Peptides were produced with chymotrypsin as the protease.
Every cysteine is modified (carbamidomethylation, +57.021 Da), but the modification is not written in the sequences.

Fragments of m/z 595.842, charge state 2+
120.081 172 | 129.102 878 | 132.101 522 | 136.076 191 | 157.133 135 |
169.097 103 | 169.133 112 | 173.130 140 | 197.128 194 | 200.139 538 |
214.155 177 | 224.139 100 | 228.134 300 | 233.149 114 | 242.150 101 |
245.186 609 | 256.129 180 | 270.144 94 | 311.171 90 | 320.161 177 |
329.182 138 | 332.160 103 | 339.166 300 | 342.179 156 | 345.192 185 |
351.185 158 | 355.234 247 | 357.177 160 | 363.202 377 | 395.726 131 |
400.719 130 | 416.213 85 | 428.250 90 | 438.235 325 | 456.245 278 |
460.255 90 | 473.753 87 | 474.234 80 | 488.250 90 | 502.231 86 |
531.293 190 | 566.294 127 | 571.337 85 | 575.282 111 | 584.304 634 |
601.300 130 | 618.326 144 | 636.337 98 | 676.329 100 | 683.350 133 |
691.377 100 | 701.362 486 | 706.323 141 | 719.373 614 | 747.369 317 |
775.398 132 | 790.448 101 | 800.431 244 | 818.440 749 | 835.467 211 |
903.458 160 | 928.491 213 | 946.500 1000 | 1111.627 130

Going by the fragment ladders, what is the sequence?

The precursor appears at m/z 595.842 with charge 2+; its neutral mass is 1189.669 Da.

Here is the b series, read from the N-terminus and starting from a proton (1.007):
b2 200.139: +199.132 = possibly A + K
b3 363.202: +163.063 = Y
b4 460.255: +97.053 = P
b5 531.293: +71.038 = A
b6 618.326: +87.033 = S
b7 719.373: +101.047 = T
b8 818.440: +99.067 = V
b9 946.500: +128.060 = Q
Delta mass, final b ion to full peptide (MH+ minus water): 226.17 = a mass that would fit L/I + L/I

Putting the steps together: [gap 199.132]YPASTVQ[gap 226.17]. This is not a full sequence.

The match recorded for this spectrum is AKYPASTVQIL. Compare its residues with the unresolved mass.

- AK: calculated 199.132, observed 199.132
- IL: calculated 226.168, observed 226.17
Peptide mass: 1189.671 Da (calculated).

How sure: 99%
Peak assignments: b9 = 946.500, b8 = 818.440, int. PASTVQ = 584.304, b7 = 719.373, y2 = 245.186, b2 = 200.139, y1 = 132.101, b7-H2O = 701.362, b3 = 363.202, int. VQ = 228.134, int. PASTV = 456.245, y3-H2O = 355.234, b8-H2O = 800.431, b9-H2O = 928.491, Imm-Y = 136.076, b5 = 531.293, b3-H2O = 345.192, int. PAS = 256.129, int. QI-CO = 214.155, int. PAST = 357.177, b7-H2O++ = 351.185, b6 = 618.326, int. TVQ = 329.182, b8-H2O++ = 400.719, b6-NH3 = 601.300, int. YPA = 332.160, int. PA = 169.097, int. QI = 242.150, a8 = 790.448, a7 = 691.377, b4 = 460.255, int. TVQ-H2O = 311.171, b9++ = 473.753, int. STVQ = 416.213